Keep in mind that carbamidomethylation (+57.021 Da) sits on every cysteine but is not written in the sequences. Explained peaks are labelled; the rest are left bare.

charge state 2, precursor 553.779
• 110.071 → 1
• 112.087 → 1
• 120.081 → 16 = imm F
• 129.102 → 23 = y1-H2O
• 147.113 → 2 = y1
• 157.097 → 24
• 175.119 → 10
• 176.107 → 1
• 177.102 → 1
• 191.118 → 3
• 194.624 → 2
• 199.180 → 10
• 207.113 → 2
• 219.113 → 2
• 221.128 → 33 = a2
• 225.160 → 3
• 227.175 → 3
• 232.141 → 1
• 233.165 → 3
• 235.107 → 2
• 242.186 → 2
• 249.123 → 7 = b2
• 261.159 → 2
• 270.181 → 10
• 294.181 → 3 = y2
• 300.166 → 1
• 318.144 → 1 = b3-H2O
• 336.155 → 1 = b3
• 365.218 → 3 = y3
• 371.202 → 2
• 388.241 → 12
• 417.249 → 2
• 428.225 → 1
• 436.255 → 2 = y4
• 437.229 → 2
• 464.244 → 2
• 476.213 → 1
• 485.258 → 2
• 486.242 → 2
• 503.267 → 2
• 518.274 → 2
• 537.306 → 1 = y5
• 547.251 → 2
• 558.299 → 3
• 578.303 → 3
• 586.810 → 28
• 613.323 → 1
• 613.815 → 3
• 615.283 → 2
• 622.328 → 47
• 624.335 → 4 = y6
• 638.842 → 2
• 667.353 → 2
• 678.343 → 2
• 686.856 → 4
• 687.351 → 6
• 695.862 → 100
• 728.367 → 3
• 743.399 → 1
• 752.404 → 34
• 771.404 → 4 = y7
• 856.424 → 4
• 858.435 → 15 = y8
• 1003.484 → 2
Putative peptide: TFSFSTAAFK, 99%
PTMs: none | Molecular formula: C53H75N11O15 | Monoisotopic mass: 1105.5444 Da | Matched intensity: 24% | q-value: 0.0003 | Organism: Phaffia rhodozyma | Order not shown by the fragments: T1-F2

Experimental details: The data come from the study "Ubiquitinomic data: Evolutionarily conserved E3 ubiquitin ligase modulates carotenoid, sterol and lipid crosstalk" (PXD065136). Taxonomy: Phaffia rhodozyma. Experimental condition: strain: CBS 6938; material: cells; time: 12 h culture; extract: K-ε-GG ubiquitin remnant peptide enrichment. Proteins were subjected to digestion with trypsin. The instrument in this experiment was Q Exactive HF-X; ions were fragmented by HCD.